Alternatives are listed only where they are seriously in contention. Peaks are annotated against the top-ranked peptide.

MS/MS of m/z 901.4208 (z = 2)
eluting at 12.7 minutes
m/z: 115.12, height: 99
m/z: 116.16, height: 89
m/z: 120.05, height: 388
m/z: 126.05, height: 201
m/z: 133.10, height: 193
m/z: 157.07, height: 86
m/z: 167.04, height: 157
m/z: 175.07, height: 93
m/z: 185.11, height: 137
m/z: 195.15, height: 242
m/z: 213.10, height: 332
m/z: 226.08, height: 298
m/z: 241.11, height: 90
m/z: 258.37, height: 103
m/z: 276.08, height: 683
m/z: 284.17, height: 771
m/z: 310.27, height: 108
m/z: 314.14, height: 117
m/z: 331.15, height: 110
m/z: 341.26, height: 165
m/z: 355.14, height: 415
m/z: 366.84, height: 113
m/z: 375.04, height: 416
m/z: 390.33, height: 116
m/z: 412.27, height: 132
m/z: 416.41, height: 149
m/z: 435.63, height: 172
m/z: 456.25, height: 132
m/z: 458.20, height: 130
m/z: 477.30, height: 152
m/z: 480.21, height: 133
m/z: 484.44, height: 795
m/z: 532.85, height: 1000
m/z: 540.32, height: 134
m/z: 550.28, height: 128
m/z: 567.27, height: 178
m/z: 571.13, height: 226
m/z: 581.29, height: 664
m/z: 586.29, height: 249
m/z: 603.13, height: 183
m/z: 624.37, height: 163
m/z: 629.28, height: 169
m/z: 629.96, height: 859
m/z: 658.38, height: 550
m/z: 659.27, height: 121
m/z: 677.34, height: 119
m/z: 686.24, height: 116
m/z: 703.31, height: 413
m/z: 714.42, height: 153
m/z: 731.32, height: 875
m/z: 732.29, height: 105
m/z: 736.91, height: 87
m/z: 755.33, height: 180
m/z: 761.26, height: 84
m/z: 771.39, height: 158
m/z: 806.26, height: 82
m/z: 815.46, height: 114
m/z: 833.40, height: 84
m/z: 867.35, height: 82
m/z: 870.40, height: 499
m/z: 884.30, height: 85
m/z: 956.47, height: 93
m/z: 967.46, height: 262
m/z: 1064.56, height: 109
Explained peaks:
390.33 y3
477.30 y4
624.37 y5
755.33 y6
884.30 y7
714.42 y12++
276.08 b2
375.04 b3
867.35 y7-NH3
571.13 b5-H2O
771.39 b7-H2O
120.05 F immonium
Peptide call: DC(cam)VLTISEEMFSKDK
Estimated confidence: 90%
Close rivals: -
Mods: carbamidomethylation on C2
Calculated monoisotopic mass: 1800.8274 Da
Error: -0.2 ppm
Explained intensity: 18%
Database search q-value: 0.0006

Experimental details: Peptides were generated by digestion with trypsin. The instrument was Orbitrap Fusion Lumos. Fragment masses are of low resolution, good to about 0.5 m/z.